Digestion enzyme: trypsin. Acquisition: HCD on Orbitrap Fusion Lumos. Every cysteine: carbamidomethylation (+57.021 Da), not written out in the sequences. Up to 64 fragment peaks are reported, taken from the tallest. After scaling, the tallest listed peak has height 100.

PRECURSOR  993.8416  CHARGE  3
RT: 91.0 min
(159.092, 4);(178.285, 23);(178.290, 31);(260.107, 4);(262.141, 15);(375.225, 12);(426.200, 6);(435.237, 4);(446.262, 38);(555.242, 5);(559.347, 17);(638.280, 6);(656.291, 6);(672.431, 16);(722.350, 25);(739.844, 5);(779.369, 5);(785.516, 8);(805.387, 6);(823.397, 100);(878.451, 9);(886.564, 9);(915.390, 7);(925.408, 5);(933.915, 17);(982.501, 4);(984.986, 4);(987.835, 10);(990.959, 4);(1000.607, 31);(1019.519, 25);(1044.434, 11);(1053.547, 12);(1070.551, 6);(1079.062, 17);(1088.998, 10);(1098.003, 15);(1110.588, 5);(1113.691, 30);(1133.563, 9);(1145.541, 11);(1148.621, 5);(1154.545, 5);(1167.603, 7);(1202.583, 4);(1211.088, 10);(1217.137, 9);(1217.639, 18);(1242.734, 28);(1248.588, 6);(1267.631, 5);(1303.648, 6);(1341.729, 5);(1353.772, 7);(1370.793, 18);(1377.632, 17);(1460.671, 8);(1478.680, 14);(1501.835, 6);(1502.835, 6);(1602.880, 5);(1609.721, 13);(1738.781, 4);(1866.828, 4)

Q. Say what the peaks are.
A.
262.141,y2 +DK
375.225,y3 +L
446.262,y4 +A
559.347,y5 +I
672.431,y6 +L
785.516,y7 +L
886.564,y8 +T
1000.607,y9 +N
1113.691,y10 +I
1242.734,y11 +E
1370.793,y12 +Q
1501.835,y13 +M
1602.880,y14 +T
1079.062,y19^2
722.350,b6
823.397,b7 +T
1019.519,b9 +PV
1133.563,b10 +N
1248.588,b11 +D
1377.632,b12 +E
1478.680,b13 +T
739.844,b13^2
1609.721,b14 +M
1866.828,b16 +QE
933.915,b16^2
1098.003,b19^2 +INT
1154.545,b20^2 +L
1211.088,b21^2 +L
1267.631,b22^2 +I
1353.772,y12-NH3
1070.551,y19-NH3^2
805.387,b7-H2O
1460.671,b13-H2O
925.408,b16-NH3^2
1088.998,b19-H2O^2
1145.541,b20-H2O^2
1202.583,b21-NH3^2
987.835,prec-H2O^3
260.107,MQ internal
426.200,PVND internal
555.242,PVNDE internal
656.291,PVNDET internal
1502.835,y13 iso1

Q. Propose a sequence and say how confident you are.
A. [Gln->pyro-Glu]-QPERDITPVNDETMQEINTLLIALDK
Confidence in the match: very strong, 99%